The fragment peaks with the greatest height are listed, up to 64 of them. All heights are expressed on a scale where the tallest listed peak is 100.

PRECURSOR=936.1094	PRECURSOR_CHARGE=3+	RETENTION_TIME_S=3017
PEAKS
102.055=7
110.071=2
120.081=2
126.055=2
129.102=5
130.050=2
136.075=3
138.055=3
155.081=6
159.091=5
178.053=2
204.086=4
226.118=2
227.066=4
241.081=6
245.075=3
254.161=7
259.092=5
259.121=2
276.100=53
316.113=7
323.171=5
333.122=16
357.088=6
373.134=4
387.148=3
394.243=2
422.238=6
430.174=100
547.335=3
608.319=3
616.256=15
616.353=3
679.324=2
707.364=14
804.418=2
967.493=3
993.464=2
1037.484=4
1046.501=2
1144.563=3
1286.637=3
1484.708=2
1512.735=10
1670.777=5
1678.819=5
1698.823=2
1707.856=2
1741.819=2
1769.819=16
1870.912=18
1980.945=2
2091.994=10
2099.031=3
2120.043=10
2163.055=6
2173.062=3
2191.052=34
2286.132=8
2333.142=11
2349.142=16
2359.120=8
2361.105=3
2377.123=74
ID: RPPPVC[+57.0215]PPPKC[+57.0215]PEPC[+57.0215]PPQVWPGPC[+57.0215], probability 99%
PTMs: carbamidomethylation on C6, carbamidomethylation on C11, carbamidomethylation on C15 and carbamidomethylation on C24 | Formula: C125H188N34O32S4 | Calculated monoisotopic mass: 2805.3012 Da | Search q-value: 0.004 | Species: Mus musculus | Precursor neutral mass: 2805.306 Da
Assignments: {"102.055": "immonium E", "155.081": "internal-PG", "159.091": "immonium W", "226.118": "internal-PQ", "254.161": "b2", "276.100": "y2", "323.171": "internal-PPQ", "333.122": "y3", "422.238": "internal-PPQV", "430.174": "y4", "547.335": "b5", "608.319": "internal-PPQVW", "616.256": "y5", "679.324": "internal-PC[+57.0215]PPQV", "707.364": "b6", "804.418": "b7", "1037.484": "y9", "1046.501": "b18++", "1286.637": "b11", "1512.735": "b13", "1741.819": "a15", "1769.819": "b15", "2091.994": "b18", "2163.055": "a19", "2173.062": "b19-H2O", "2191.052": "b19", "2349.142": "a20", "2359.120": "b20-H2O", "2377.123": "b20"}

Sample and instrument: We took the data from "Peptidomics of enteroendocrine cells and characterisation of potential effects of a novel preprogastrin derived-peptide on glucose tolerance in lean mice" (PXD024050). Sample source (organism): Mus musculus. Sample preparation did not include digestion with a protease. Instrument used: Q Exactive.